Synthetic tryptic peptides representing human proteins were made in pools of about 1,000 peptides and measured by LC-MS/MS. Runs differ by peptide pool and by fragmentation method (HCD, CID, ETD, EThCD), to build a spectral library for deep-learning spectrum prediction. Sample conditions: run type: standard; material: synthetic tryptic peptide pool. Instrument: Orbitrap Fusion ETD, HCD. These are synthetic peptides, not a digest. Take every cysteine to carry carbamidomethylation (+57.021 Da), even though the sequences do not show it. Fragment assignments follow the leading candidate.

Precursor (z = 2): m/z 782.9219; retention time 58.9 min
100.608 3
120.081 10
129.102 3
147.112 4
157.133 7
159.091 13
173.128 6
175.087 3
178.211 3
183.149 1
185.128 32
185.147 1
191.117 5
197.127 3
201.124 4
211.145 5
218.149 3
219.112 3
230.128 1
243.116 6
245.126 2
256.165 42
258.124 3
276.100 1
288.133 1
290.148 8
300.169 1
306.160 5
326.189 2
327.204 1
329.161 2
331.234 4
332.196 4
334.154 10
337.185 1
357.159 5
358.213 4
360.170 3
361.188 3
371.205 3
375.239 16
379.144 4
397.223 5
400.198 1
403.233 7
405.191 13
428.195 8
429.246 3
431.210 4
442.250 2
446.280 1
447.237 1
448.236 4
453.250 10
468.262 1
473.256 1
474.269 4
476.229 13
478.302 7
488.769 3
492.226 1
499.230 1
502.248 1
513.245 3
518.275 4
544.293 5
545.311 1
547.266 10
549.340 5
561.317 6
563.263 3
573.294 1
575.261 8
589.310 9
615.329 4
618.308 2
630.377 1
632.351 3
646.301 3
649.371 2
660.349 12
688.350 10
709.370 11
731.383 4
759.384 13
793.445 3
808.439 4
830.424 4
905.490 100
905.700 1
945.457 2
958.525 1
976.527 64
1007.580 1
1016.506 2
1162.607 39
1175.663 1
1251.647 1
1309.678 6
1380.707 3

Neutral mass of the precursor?
From (m/z − 1.00728) × 2 we get 1563.829 Da.

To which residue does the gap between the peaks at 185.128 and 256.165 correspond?
The peaks are 71.037 apart, matching alanine (A) with residue mass 71.037.

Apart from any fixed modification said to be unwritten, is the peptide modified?
None.

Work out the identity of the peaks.
y1 147.112; y2 218.149; y3 331.234; y4 478.302; y5 549.340; y6 709.370; y7 808.439; y8 905.490; y8²⁺ 453.250; y9 976.527; y9²⁺ 488.769; y10 1162.607; y11 1309.678; y12 1380.707; b2 185.128; b3 256.165; b4 403.233; b5 589.310; b6 660.349; b9 1016.506; y1-H2O 129.102; y2-NH3 201.124; y10-NH3²⁺ 573.294; a2 157.133; a4 375.239; a5 561.317; a6 632.351; int AF-CO 191.117; int PV 197.127; int AF 219.112; int WA-CO 230.128; int WA 258.124; int AAF 290.148; int FW-CO 306.160; int AFL 332.196; int FW 334.154; int PVC 357.159; int CAF 379.144; int AFW 405.191; int APVC 428.195; int AAFW 476.229; int CAFL 492.226; int FWAP 502.248; int PVCAF 575.261; int PVCAFL 688.350; F immonium 120.081; W immonium 159.091

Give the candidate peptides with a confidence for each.
IAAFWAPVCAFLAK, probability 0.99

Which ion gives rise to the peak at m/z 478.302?
mz=478.302; ion=y4; description=the last 4 residues (FLAK), charge 1+

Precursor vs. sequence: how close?
Theoretical m/z 782.9209; mass error +1.3 ppm.